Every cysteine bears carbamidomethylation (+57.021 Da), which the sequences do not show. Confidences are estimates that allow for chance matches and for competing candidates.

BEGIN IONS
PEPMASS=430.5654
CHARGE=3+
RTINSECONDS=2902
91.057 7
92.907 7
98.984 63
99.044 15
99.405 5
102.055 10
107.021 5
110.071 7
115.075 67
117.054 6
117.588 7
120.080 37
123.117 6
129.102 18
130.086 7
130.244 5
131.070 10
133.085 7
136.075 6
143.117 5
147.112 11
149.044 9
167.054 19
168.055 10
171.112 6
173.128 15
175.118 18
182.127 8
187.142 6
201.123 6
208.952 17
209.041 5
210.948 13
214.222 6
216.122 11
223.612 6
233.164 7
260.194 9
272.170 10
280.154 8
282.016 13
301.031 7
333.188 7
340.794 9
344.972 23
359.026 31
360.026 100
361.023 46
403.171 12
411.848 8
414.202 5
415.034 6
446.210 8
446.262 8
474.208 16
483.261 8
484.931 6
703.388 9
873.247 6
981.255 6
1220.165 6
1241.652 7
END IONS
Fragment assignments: 147.112 -> y1 +K, 260.194 -> y2 +L, 446.262 -> y4 +DA, 703.388 -> y7 +GSL, 403.171 -> b3 +MRD, 474.208 -> b4 +A, 129.102 -> y1-H2O, 130.086 -> y1-NH3, 414.202 -> b8-NH3++, 446.210 -> a4
Top candidate: MRDAIGSLDALK (confidence 0.90)
Theoretical neutral mass: 1288.6809 Da; Mass error: -5.1 ppm; Explained intensity: 12%; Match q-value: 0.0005; From protein: Serine hydroxymethyltransferase (glyA, A0A0K2G6K8); Residues: 1-12; Precursor neutral mass: 1288.674 Da

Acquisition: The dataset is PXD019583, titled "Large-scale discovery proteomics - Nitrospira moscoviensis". Species: Nitrospira moscoviensis. Recorded for this sample: run type: fraction series; strain: M-1; genome: NZ_CP011801.1; material: cells; medium: NOB mineral salts medium with nitrite; setting: membrane bioreactor, steady state; extract: soluble protein fraction, high pH reversed-phase fractionated; fraction: high pH fraction 4. The peptides come from proteins digested with trypsin. Instrument of acquisition: Q Exactive.